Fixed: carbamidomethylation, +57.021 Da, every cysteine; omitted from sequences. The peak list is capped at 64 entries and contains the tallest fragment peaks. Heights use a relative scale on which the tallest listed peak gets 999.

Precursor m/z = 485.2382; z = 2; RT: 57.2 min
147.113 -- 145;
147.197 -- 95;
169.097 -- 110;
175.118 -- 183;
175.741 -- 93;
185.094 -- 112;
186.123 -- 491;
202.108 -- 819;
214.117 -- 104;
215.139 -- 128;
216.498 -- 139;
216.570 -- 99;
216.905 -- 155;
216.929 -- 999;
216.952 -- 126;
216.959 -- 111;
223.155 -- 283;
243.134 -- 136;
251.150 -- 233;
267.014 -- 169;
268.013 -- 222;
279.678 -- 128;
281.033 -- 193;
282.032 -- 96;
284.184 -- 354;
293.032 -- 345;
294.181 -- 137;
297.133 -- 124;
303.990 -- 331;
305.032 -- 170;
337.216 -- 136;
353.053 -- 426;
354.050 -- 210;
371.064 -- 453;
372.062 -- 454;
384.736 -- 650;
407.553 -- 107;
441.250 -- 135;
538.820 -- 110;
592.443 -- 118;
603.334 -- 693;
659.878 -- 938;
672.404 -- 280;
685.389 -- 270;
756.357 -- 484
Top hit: NVDAEFFK
Probability: 90%
Theoretical neutral mass: 968.4603 Da
Precursor mass error: +1.5 ppm
Bonds covered: 4 of 7
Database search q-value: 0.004
From protein: Microtubule-associated protein 1B (map1b, B2ZZ14)
Species: Danio rerio
Measured neutral mass: 968.462 Da
Residues whose order the peaks leave open: N1-V2, D3-E5
Ions assigned:
ion	m/z
y1	147.11
a2	186.12
b2	214.12
y2	294.18
y3	441.25
y6	756.36

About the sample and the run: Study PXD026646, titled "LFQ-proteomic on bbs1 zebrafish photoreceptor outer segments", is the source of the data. Species: Danio rerio. Outer segments isolated from dissected retinae, sucrose gradient enrichment, iST kit digestion (trypsin), iRT spike-in; nanoLC C18 (M-Class) on Q Exactive HF-X, DDA top20 HCD, label-free quantification. Sample details: material: photoreceptor outer segments (retina); genotype: bbs1 knockout; time: adult, 5 months; extract: sucrose gradient enriched outer segments. Proteins were cut into peptides with trypsin. Spectra were acquired by HCD fragmentation.